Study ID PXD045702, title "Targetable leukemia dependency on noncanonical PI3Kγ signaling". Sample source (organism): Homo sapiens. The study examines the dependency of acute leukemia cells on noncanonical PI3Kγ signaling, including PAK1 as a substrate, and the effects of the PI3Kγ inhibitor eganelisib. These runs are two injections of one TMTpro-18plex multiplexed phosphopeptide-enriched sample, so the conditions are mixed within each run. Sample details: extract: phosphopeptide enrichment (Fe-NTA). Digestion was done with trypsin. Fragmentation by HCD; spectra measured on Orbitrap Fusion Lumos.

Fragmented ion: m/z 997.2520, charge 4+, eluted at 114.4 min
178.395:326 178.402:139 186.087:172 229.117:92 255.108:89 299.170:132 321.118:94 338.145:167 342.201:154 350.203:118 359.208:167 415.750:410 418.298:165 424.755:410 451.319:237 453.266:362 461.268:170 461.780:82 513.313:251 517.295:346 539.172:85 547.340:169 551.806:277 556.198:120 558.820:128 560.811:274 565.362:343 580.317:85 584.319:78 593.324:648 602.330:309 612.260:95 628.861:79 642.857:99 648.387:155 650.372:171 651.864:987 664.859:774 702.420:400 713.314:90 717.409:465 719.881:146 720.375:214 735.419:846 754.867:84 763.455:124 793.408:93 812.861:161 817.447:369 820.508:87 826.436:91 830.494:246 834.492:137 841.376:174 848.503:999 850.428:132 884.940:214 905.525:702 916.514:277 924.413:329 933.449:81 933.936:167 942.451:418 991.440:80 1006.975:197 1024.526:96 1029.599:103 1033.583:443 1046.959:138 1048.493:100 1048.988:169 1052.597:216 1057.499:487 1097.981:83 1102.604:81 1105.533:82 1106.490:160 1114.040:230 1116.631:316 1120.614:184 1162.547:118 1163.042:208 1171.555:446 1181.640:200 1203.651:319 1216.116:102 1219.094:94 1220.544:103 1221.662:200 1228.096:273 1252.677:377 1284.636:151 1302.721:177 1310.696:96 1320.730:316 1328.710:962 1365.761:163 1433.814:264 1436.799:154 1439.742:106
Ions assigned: 186.087 int. GQ; 229.117 int. ID; 299.170 int. IGQ; 342.201 int. IID; 418.298 b1; 451.319 y1; 547.340 b2; 558.820 y7^2; 565.362 y2; 648.387 b3; 664.859 y9^2; 702.420 y3; 717.409 b4-18; 719.881 y10-18^2; 720.375 y10-17^2; 735.419 b4; 793.408 y11^2; 817.447 y4; 820.508 a5; 830.494 b5-18; 848.503 b5; 850.428 y12^2; 884.940 y13-98^2; 905.525 b6; 916.514 y5; 933.936 y13^2; 942.451 y14-98^2; 991.440 y14^2; 1006.975 y15-98^2; 1029.599 y6; 1033.583 b7; 1046.959 y15-18^2; 1057.499 y16-98^2; 1097.981 y16-17^2; 1102.604 b8-18; 1106.490 y16^2; 1114.040 y17-98^2; 1116.631 y7; 1120.614 b8; 1171.555 y18-98^2; 1203.651 b9-18; 1220.544 y18^2; 1221.662 b9; 1228.096 y19-98^2; 1284.636 y20-98^2; 1302.721 b10-18; 1310.696 y9-18; 1320.730 b10; 1328.710 y9; 1433.814 b11; 1439.742 y10-17
Candidate: (tmtpro)-IETSIGQSTVIIDLTEDS(ph)NEQPDSLVDHNK(tmtpro) (0.99)
Formula: C154[13C]14H276N39[15N]4O65P
Calculated mass: 3984.9702 Da
Backbone bonds with an ion: 25 of 29
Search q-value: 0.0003
Protein: Chromatin assembly factor 1 subunit A (CHAF1A, Q13111)
Protein positions: 106-135
Order not shown by the fragments: D13-L14, T15-E16, E20-Q21, P22-D23